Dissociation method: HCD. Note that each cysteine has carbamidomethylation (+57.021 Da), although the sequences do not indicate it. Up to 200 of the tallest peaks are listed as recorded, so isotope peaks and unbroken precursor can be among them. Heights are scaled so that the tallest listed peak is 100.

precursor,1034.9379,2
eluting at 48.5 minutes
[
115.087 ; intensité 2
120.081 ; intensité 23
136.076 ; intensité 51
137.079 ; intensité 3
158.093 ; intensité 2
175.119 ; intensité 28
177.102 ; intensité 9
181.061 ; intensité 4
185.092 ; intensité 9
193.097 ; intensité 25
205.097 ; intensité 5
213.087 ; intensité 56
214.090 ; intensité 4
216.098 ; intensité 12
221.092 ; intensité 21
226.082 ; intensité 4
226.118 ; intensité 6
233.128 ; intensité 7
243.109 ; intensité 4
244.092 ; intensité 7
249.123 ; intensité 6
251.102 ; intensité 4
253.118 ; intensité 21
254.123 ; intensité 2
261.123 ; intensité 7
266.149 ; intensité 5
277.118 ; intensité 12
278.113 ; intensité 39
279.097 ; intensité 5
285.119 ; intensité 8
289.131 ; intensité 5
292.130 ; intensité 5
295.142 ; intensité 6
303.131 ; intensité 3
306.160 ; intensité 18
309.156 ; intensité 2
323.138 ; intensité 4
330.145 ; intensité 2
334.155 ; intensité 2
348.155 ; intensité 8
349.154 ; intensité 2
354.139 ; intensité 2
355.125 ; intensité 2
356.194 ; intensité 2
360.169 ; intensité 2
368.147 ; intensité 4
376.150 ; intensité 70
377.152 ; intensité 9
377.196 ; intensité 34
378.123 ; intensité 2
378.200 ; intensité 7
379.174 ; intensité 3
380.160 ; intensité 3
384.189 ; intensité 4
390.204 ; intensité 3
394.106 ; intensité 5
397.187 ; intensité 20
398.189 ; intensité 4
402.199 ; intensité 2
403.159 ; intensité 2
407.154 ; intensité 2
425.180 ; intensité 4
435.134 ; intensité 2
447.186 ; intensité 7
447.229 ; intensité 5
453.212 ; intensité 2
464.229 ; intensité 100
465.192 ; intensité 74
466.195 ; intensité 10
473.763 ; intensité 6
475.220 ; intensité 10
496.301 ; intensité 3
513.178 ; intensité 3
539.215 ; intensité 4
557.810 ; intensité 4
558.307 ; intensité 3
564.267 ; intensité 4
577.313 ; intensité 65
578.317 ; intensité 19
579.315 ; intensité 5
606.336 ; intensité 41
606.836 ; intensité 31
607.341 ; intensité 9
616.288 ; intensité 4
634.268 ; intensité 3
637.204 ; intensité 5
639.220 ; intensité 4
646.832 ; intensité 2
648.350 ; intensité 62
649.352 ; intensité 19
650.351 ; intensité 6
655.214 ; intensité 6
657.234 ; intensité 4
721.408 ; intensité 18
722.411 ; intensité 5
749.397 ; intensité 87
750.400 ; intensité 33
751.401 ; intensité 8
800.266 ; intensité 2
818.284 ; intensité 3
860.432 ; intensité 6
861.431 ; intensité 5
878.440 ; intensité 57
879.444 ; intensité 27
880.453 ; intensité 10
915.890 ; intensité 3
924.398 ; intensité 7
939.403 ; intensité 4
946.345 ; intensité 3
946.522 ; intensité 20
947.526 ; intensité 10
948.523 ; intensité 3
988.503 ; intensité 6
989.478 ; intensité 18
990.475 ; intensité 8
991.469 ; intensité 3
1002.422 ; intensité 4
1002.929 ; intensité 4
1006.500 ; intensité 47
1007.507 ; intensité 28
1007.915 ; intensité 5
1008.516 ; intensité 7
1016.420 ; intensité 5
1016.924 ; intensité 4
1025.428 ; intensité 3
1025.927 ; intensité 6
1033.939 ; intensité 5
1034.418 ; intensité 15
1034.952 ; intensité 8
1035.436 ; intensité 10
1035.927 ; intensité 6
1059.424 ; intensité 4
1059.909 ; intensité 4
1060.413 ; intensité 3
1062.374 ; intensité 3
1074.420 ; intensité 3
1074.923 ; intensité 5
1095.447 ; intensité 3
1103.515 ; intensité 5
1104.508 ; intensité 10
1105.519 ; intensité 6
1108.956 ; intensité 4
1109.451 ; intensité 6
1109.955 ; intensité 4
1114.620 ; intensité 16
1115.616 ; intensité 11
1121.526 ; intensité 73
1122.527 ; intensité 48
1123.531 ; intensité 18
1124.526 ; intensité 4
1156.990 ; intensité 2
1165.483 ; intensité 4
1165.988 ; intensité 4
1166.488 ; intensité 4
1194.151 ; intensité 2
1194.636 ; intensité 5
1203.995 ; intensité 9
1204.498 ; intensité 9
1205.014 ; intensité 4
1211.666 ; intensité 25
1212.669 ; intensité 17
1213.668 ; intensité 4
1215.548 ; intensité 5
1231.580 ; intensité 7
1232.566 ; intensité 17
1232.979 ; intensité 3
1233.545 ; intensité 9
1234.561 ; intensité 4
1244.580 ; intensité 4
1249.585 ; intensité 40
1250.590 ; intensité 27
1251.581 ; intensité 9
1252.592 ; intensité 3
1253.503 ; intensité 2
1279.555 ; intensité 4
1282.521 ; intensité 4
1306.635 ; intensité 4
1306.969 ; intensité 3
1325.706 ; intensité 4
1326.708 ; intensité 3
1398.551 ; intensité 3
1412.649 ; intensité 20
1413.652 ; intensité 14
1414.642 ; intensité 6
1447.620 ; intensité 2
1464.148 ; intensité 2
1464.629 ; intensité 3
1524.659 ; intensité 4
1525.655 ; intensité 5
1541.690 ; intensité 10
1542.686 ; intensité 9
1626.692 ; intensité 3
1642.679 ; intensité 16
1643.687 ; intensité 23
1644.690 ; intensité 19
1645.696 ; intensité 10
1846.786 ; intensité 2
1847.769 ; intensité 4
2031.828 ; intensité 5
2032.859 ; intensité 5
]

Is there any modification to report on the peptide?
No.

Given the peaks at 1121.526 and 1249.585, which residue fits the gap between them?
It works out to 128.059, which fits glutamine (Q) (residue mass 128.059).

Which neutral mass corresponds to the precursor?
By the relation M = (m/z − 1.00728) × 2, M is 2067.861 Da.

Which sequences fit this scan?
1. YGFCEYQDQETALSAMR, very strong

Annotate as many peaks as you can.
y1 at 175.119 | y2 at 306.160 | y3 at 377.196 | y4 at 464.229 | y5 at 577.313 | y6 at 648.350 | y7 at 749.397 | y8 at 878.440 | y9 at 1006.500 | y10 at 1121.526 | y11 at 1249.585 | y12 at 1412.649 | y13 at 1541.690 | b2 at 221.092 | b5 at 657.234 | y1-NH3 at 158.093 | y2-NH3 at 289.131 | y3-NH3 at 360.169 | y8-H2O at 860.432 | y9-NH3 at 989.478 | y10-H2O at 1103.515 | y10-NH3 at 1104.508 | y11-H2O at 1231.580 | y11-NH3 at 1232.566 | y11-H2O++ at 616.288 | y13-NH3 at 1524.659 | y15-H2O++ at 915.890 | b5-H2O at 639.220 | a2 at 193.097 | p-H2O++ at 1025.927 | GF-CO internal at 177.102 | GF internal at 205.097 | QD-CO internal at 216.098 | QD internal at 244.092 | YQ internal at 292.130 | YQD internal at 407.154 | immonium F at 120.081 | immonium Y at 136.076 | immonium Y M+1 at 137.079 | y3 M+1 at 378.200 | y5 M+1 at 578.317 | y5 M+2 at 579.315 | y6 M+1 at 649.352 | y6 M+2 at 650.351 | y7 M+1 at 750.400 | y7 M+2 at 751.401 | y8-H2O M+1 at 861.431 | y8 M+1 at 879.444 | y8 M+2 at 880.453 | y9-NH3 M+1 at 990.475 | y9 M+1 at 1007.507 | y9 M+2 at 1008.516 | y10-NH3 M+1 at 1105.519 | y10 M+1 at 1122.527 | y10 M+2 at 1123.531 | y10 M+3 at 1124.526 | y11 M+1 at 1250.590 | y12 M+1 at 1413.652 | y13-NH3 M+1 at 1525.655 | y13 M+1 at 1542.686

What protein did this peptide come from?
Cleavage stimulation factor subunit 2 (CSTF2, P33240), residues 59 to 75; it is shared, with other genes numbering 1.

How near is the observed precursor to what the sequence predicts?
That is an error of -2.6 ppm, since the calculated m/z is 1034.9406.

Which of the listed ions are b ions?
b2 and b5.